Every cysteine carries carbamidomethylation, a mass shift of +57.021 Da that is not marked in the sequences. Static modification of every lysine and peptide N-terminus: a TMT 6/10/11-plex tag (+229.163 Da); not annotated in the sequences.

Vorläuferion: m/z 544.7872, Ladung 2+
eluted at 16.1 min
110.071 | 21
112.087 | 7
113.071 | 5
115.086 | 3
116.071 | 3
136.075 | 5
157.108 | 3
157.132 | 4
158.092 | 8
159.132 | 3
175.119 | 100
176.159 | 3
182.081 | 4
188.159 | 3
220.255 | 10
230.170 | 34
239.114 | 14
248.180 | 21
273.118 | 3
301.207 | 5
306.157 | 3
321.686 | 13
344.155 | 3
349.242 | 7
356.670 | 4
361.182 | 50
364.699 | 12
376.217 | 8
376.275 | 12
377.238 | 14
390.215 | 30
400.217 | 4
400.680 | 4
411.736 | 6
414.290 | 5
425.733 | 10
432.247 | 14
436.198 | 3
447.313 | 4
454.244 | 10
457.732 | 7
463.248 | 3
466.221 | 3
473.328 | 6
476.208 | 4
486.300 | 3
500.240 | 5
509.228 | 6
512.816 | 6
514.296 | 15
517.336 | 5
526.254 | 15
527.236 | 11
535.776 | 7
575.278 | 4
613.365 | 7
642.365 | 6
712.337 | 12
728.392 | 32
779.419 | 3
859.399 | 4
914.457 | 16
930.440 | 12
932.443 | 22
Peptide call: FHVDADR
ID confidence: high, 99%
Mods: only the fixed ones
Mass error: -1.4 ppm
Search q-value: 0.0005
Protein match: 5-methyltetrahydropteroyltriglutamate--homocysteine methyltransferase (metE, A0ABX6NJU3)
Protein's organism: Oceanidesulfovibrio marinus
Matched peaks:
mz,ion
110.071,imm H
112.087,imm R-NH3
157.108,y1-H2O
158.092,y1-NH3
175.119,y1
230.170,intact tag
273.118,y2-NH3
344.155,y3-NH3
349.242,a1
356.670,y6++
361.182,y3
364.699,b4++
377.238,b1
400.217,b5++
457.732,b6++
476.208,y4
486.300,a2
514.296,b2
535.776,p-H2O++
575.278,y5
613.365,b3
712.337,y6
728.392,b4
914.457,b6

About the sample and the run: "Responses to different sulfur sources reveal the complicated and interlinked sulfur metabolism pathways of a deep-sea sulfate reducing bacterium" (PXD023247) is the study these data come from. The sample is from Oceanidesulfovibrio marinus. Conditions of this sample: run type: fraction series; strain: CS1; material: cells. Peptides were produced with trypsin as the protease. Tandem mass spectra were obtained on Q Exactive Plus by means of HCD fragmentation.